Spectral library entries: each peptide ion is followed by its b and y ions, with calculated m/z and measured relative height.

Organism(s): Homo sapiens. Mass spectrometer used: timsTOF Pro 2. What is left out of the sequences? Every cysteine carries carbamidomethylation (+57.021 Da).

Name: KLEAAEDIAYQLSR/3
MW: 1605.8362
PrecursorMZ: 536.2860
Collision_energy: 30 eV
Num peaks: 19
262.151 13 y2
371.229 12 b3
375.235 25 y3
379.190 13 b7++
425.743 15 y7++
442.266 13 b4
471.251 3 b9++
483.256 13 y8++
503.294 67 y4
513.303 23 b5
642.346 35 b6
666.357 25 y5
737.394 30 y6
757.373 100 b7
850.478 10 y7
870.457 23 b8
941.494 19 b9
965.505 22 y8
1232.616 6 b11

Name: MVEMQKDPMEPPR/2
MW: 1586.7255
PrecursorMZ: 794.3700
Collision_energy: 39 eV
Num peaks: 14
272.172 67 y2
360.159 79 b3
369.224 57 y3
491.199 66 b4
498.267 85 y4
619.258 62 b5
726.360 100 y6
841.387 61 y7
862.380 62 b7
969.482 88 y8
1097.541 43 y9
1219.516 58 b10
1228.581 24 y10
1357.624 49 y11

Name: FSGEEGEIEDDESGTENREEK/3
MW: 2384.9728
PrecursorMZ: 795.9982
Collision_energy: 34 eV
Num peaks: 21
421.172 60 b4
481.731 71 y8++
550.214 100 b5
607.236 33 b6
736.278 63 b7
769.316 71 y13++
825.858 55 y14++
849.362 71 b8
890.379 42 y15++
918.890 45 y16++
983.411 38 y17++
1047.933 57 y18++
1055.920 27 b19++
1076.443 84 y19++
1093.432 23 b10
1119.959 50 y20++
1120.441 52 b20++
1178.528 23 y10
1293.555 24 y11
1408.582 32 y12
1537.625 22 y13

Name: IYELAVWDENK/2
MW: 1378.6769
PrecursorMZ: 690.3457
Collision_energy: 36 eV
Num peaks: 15
261.156 59 y2
277.155 67 b2
390.198 75 y3
406.197 63 b3
505.225 90 y4
519.281 100 b4
590.318 72 b5
689.387 27 b6
691.305 74 y5
790.373 59 y6
861.410 68 y7
875.466 32 b7
974.494 51 y8
1103.537 65 y9
1266.600 39 y10

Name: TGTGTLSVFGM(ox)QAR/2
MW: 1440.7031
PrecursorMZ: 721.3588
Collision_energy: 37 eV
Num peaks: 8
418.193 58 b5
521.250 64 y4
578.271 100 y5
618.309 49 b7
725.340 81 y6
824.408 80 y7
911.440 46 y8
1024.524 90 y9

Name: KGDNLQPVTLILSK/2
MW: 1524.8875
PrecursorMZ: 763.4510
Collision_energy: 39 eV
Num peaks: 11
234.145 76 y2
347.229 64 y3
415.194 24 b4
460.313 81 y4
528.278 87 b5
573.397 54 y5
656.336 100 b6
852.457 24 b8
870.566 46 y8
1066.589 20 b10
1179.673 55 b11

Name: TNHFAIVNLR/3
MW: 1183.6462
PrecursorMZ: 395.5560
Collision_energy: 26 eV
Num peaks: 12
251.161 3 y4++
286.135 18 b5++
288.203 35 y2
353.157 28 b3
402.246 29 y3
485.285 46 y8++
500.225 31 b4
501.314 100 y4
542.307 54 y9++
571.262 32 b5
614.398 38 y5
685.436 51 y6

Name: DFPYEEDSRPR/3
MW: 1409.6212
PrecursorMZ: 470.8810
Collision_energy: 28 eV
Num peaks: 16
258.156 29 y4++
263.103 11 b2
272.172 18 y2
315.670 23 y5++
380.191 18 y6++
444.712 20 y7++
515.305 37 y4
523.219 14 b4
526.244 95 y8++
574.770 100 y9++
630.332 11 y5
759.374 10 y6
781.304 10 b6
888.417 23 y7
1051.480 16 y8
1295.601 7 y10

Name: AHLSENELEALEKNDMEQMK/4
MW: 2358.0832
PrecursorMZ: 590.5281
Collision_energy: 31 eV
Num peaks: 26
209.103 55 b2
322.187 100 b3
391.177 68 b7++
406.212 39 y3
409.219 72 b4
512.234 56 y8++
512.241 53 b9++
535.254 44 y4
538.262 24 b5
576.755 45 y9++
633.297 53 y10++
652.305 43 b6
666.295 68 y5
668.815 57 y11++
668.823 56 b12++
733.337 61 y12++
781.322 57 y6
781.348 73 b7
789.879 90 y13++
789.892 38 b14++
854.400 35 y14++
894.432 36 b8
895.365 25 y7
1023.460 75 y8
1023.474 28 b9
1152.502 50 y9

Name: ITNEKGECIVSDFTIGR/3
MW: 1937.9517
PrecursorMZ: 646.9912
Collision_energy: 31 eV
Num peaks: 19
232.140 38 y2
345.224 88 y3
446.272 70 y4
447.738 39 y8++
466.711 53 b8++
523.253 40 b9++
572.787 54 b10++
593.341 65 y5
643.341 26 b6
673.816 51 b12++
708.367 31 y6
772.384 18 b7
795.400 100 y7
862.917 37 y15++
894.468 49 y8
913.441 34 y16++
932.414 41 b8
1007.552 29 y9
1045.498 38 b9

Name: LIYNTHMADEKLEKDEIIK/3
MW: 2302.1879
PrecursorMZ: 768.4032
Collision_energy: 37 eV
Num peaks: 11
502.324 63 y4
617.350 31 y5
622.858 41 y10++
742.388 79 b6
745.445 50 y6
781.411 83 y13++
874.488 70 y7
987.572 44 y8
1039.017 100 y17++
1059.493 62 b9
1244.710 79 y10

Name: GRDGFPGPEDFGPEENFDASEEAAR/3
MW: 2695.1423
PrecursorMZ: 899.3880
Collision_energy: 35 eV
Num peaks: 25
344.164 81 b7++
533.247 56 b5
575.278 43 y5
588.259 57 b11++
616.770 55 b12++
619.768 96 y11++
630.299 73 b6
662.310 44 y6
687.321 58 b7
732.815 15 y13++
733.348 47 y7
761.326 100 y14++
834.860 71 y15++
848.374 55 y8
851.361 77 b16++
913.416 46 b9
924.895 70 b17++
982.408 70 b18++
995.443 34 y9
1028.443 77 b10
1082.459 47 y20++
1109.486 59 y10
1175.512 33 b11
1232.533 41 b12
1238.528 39 y11

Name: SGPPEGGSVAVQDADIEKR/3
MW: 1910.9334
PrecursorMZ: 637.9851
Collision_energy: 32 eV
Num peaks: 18
339.166 37 b4
432.257 49 y3
525.230 14 b6
537.283 54 y9++
545.341 46 y4
660.367 39 y5
665.852 43 y12++
694.362 31 y13++
722.873 47 y14++
731.405 75 y6
787.394 43 y15++
835.921 100 y16++
839.389 34 b10
846.432 46 y7
884.447 49 y17++
938.458 19 b11
974.490 40 y8
1073.559 25 y9